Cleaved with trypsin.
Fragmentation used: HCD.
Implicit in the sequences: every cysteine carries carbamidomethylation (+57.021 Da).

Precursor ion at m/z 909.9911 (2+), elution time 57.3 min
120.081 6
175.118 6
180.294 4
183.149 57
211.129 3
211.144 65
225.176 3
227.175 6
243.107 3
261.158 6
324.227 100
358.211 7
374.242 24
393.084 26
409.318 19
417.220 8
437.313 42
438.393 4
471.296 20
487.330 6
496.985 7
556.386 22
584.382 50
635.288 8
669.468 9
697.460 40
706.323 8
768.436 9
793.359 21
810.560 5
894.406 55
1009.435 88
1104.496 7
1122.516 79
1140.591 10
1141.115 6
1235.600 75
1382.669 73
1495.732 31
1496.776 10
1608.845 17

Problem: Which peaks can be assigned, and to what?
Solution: 175.118 (y1), 417.220 (y3), 635.288 (y5), 706.323 (y6), 793.359 (y7), 894.406 (y8), 1009.435 (y9), 1122.516 (y10), 1235.600 (y11), 1382.669 (y12), 1495.732 (y13), 1608.845 (y14), 211.144 (b2), 324.227 (b3), 437.313 (b4), 584.382 (b5), 697.460 (b6), 1104.496 (y10-H2O), 183.149 (a2), 409.318 (a4), 556.386 (a5), 669.468 (a6), 227.175 (internal-IL), 243.107 (internal-NQ), 261.158 (internal-LF), 374.242 (internal-LLF), 487.330 (internal-ILLF), 120.081 (imm(F))

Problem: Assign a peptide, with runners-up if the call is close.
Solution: PILLFLIDTSASMNQR [99%]

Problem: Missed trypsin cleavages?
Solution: Missed cleavages: none.

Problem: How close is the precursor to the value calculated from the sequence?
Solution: The calculated m/z is 909.9928, so the error is -1.8 ppm.